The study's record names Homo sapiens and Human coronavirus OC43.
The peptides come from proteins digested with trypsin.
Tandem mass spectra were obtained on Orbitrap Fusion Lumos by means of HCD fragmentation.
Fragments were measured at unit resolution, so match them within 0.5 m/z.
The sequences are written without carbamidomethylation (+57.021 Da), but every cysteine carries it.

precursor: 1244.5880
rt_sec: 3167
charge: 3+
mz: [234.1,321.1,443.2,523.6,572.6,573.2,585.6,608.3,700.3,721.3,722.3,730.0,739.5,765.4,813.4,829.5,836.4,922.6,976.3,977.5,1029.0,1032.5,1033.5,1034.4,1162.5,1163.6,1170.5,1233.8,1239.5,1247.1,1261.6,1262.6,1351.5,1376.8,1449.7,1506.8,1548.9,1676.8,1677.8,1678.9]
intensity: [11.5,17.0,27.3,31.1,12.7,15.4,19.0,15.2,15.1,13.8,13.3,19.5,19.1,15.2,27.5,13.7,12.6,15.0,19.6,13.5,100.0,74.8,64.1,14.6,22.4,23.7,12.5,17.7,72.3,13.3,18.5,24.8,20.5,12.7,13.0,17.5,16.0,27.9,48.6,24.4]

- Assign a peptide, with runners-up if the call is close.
  1. RNGDGSLLYSVVNTAEPDADEEETHPVDLSSLSSK	very high

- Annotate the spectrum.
  y19++ or b20-H2O++ 1029.0
y10 1032.5
b16 1676.8
b8 813.4
b4 443.2
b11 1162.5
b9 976.3
b12 1261.6
y3 321.1
y14++ or b15-H2O++ 765.4
y6 608.3
b7 700.3
y17++ 922.6
y7 721.3
y15++ 829.5
b9 isotope 977.5
y8 836.4
y2 234.1

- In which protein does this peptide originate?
  Bromodomain-containing protein 9 (BRD9, Q9H8M2, Homo sapiens), residues 328 to 362.

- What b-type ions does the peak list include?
  b4, b7, b8, b9, b11, b12 and b16.

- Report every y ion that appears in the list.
  y2, y3, y6, y7, y8, y10, y15 and y17.